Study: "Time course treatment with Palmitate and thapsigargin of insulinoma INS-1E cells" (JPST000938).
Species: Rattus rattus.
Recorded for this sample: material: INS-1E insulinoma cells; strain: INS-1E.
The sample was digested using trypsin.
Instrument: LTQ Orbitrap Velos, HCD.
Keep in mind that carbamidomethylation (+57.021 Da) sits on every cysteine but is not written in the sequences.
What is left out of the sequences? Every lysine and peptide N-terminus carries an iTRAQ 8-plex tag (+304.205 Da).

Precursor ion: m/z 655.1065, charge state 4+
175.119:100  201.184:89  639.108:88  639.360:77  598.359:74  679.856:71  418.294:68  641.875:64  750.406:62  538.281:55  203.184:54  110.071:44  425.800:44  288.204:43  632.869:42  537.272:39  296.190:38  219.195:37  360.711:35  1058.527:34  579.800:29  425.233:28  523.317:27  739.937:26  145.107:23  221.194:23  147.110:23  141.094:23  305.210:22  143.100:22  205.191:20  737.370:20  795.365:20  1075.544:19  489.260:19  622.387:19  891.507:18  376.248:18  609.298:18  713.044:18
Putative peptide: LKTEDSLM[+15.9949]PEEEFLRR
Conf.: 99%
Theoretical neutral mass: 2616.4043 Da
Precursor mass error: -2.8 ppm
Matched intensity: 49%
Bonds covered: 9 of 15
Order not fixed by the main ion series: T3-D5, L7-M8, P9-E10, F13-R15
Assignments: 175.12 is y1, 296.19 is y4++, 360.71 is y5++, 425.23 is y6++, 1075.54 is y8, 538.28 is y8++, 418.29 is b1, 425.80 is b2++, 598.36 is b5++, 641.88 is b6++, 1058.53 is y8-NH3, 632.87 is b6-H2O++, 639.11 is precursor-CH4SO++++, 305.21 is tag ion, 639.36 is precursor-CH4SO++++ 13C